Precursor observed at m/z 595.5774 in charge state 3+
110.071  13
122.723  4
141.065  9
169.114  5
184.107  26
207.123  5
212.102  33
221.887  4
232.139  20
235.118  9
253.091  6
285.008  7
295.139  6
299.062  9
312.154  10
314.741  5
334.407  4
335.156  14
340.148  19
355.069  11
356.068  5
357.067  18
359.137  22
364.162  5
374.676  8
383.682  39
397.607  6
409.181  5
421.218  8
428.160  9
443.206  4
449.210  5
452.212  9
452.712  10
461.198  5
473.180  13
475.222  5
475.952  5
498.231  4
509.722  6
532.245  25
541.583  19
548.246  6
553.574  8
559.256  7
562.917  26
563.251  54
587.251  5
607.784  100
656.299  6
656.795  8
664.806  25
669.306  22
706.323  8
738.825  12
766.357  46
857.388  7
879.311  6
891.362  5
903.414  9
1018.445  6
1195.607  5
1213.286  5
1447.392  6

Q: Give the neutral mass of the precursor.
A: Taking the proton mass 1.00728 off the m/z and then multiplying by 3 gives 1783.710 Da.

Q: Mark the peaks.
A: {"y2 +GR": 232.139, "y5 +GGE": 475.222, "y6 +G": 532.245, "y7 +H": 669.306, "y7 2+": 335.156, "y8 +P": 766.357, "y8 2+": 383.682, "y9 +H": 903.414, "y9 2+": 452.212, "y10 +D": 1018.445, "y10 2+": 509.722, "y11 2+ +V": 559.256, "y12 2+ +P": 607.784, "y13 2+ +N": 664.806, "y8-H2O 2+": 374.676, "y9-H2O 2+": 443.206, "b2-H3PO4": 141.065, "b3-H3PO4": 212.102, "b4-H3PO4": 359.137, "b5-H3PO4": 473.180, "b9-H3PO4 2+": 461.198, "parent-H3PO4 3+": 562.917, "internal HP-CO": 207.123, "internal HP": 235.118, "internal DH": 253.091, "internal PVD": 312.154, "internal PVDH": 449.210, "immonium H": 110.071, "y9 2+ M+1": 452.712}

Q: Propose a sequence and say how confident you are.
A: GT[Phospho]AM[Oxidation]NPVDHPHGGGEGR [firm]

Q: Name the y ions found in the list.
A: y2, y5, y6, y7, y8, y9, y10, y11, y12 and y13.

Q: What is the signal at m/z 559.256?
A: It is y11 2+ at m/z 559.256: the last 11 residues (VDHPHGGGEGR), charge 2+.

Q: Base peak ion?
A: mz=607.784; ion=y12 2+; description=the last 12 residues (PVDHPHGGGEGR), charge 2+

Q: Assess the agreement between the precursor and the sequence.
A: From the calculated m/z, 595.5772, an error of +0.3 ppm follows.